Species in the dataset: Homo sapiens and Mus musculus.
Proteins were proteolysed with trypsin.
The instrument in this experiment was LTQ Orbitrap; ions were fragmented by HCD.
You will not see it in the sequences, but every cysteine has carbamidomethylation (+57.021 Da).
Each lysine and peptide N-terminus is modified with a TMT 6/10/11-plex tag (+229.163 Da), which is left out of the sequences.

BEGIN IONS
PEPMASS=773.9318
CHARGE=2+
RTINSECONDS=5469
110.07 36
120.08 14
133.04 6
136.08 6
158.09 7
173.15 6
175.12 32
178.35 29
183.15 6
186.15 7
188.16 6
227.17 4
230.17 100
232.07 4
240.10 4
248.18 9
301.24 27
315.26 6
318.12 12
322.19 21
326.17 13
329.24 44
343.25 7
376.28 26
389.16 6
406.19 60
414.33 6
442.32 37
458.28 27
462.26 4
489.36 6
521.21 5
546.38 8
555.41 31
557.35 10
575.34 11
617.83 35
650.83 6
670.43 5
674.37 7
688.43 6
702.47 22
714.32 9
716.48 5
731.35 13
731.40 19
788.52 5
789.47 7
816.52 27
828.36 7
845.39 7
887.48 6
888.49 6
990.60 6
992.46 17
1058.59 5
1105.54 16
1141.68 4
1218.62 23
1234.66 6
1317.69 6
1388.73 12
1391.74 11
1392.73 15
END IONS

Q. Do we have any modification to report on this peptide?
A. Nope.

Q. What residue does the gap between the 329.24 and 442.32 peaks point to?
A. With a residue mass of 113.08, leucine or isoleucine (L/I) matches the gap of 113.08.

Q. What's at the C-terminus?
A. Arginine, i.e. R.

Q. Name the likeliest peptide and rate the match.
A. VILFNPLDACR [confident, 99%]

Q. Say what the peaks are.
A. 120.08 -> imm(F), 133.04 -> imm(C(cam)), 158.09 -> y1-NH3, 175.12 -> y1, 227.17 -> internal-IL, 230.17 -> intact tag, 232.07 -> internal-AC, 301.24 -> a1, 318.12 -> y2-NH3, 326.17 -> internal-PLD, 329.24 -> b1, 389.16 -> y3-NH3, 406.19 -> y3, 414.33 -> a2, 442.32 -> b2, 521.21 -> y4, 555.41 -> b3, 702.47 -> b4, 714.32 -> y6-NH3, 731.35 -> y6, 788.52 -> a5, 816.52 -> b5, 828.36 -> y7-NH3, 845.39 -> y7, 992.46 -> y8, 1105.54 -> y9, 1141.68 -> b8, 1218.62 -> y10
Probably co-isolated: IDVLCGIGIK [z=2] - 376.28 -> y1, 458.28 -> b2, 489.36 -> y2, 546.38 -> y3, 557.35 -> b3, 670.43 -> b4, 716.48 -> y5, 887.48 -> b6